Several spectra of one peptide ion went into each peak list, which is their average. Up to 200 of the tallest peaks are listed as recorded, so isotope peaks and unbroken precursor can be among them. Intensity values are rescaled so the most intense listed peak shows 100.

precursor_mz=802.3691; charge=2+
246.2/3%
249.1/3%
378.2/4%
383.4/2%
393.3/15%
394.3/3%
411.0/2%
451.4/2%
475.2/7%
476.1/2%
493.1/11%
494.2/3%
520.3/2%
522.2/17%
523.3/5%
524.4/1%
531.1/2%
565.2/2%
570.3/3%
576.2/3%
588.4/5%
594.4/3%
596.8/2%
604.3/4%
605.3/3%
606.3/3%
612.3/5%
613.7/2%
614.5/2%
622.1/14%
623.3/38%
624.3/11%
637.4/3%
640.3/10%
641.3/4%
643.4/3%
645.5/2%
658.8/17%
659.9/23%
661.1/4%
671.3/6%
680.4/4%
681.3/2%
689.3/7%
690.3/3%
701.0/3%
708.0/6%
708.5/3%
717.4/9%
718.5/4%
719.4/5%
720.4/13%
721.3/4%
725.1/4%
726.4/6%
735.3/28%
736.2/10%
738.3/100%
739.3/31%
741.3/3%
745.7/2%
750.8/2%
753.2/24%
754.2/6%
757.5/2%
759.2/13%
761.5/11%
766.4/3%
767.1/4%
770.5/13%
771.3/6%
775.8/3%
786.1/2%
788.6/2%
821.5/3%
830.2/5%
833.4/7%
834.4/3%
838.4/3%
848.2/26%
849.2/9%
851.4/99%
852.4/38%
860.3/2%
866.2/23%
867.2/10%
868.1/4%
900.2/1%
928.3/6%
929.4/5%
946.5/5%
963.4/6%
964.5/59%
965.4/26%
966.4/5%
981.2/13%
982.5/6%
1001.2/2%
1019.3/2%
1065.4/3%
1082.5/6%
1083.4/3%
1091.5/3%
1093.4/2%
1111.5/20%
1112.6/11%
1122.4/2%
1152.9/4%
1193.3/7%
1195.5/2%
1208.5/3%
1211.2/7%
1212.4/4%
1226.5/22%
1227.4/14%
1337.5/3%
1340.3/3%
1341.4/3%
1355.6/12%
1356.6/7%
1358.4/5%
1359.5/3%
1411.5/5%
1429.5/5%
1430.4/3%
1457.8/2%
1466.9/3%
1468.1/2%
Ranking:
* M[+15.9949]TEDFLLDTEFAR	0.99
Chemical formula: C70H106N16O25S
Calculated monoisotopic mass: 1602.7236 Da
Bond coverage: 11 of 12
Organism: Escherichia coli
Residues the ladder does not order: M1-T2
Peak identities:
ion	m/z
y_2	246.2
b_2	249.1
b_3	378.2
y_3	393.3
y_3 13C	394.3
b_4	493.1
b_4 13C	494.2
y_4	522.2
y_4 13C	523.3
b_5-H2O	622.1
y_5	623.3
y_5 13C	624.3
b_5	640.3
b_5 13C	641.3
b_6-H2O	735.3
b_6-H2O 13C	736.2
y_6	738.3
y_6 13C	739.3
b_6	753.2
b_6 13C	754.2
y_7-H2O	833.4
y_7	851.4
y_7 13C	852.4
b_7	866.2
b_7 13C	867.2
y_8-H2O	946.5
b_8-H2O	963.4
y_8	964.5
y_8 13C	965.4
b_9	1082.5
b_9 13C	1083.4
y_9	1111.5
y_9 13C	1112.6
y_10-H2O	1208.5
y_10	1226.5
y_10 13C	1227.4
y_11-H2O	1337.5
y_11	1355.6
y_11 13C	1356.6
b_12-H2O	1411.5
b_12	1429.5
b_12 13C	1430.4

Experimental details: Sample organism: Escherichia coli. Fragmentation used: CID. The fragment scans are low resolution (about ±0.5 m/z).